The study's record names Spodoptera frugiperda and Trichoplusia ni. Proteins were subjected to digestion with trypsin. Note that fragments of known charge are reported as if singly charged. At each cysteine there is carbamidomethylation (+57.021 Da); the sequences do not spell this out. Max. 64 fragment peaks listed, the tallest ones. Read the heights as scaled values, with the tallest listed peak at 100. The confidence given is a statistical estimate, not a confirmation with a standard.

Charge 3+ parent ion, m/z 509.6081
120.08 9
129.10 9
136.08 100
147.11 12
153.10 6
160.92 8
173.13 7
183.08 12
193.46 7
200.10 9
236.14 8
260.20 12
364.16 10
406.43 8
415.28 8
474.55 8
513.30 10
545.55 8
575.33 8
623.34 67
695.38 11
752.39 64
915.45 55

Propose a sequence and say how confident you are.
LSLAQVYEAEYLK
Probability: 0.99

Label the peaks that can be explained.
136.08	imm(Y)
623.34	y5
752.39	y6
915.45	y7
147.11	y1
260.20	y2
513.30	b5
200.10	int(AQ)
129.10	y1-18
173.13	a2

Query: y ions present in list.
y1, y2, y5, y6 and y7.

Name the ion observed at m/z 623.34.
m/z 623.34, ion y5, the last 5 residues (AEYLK), charge 1+.

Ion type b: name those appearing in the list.
b5.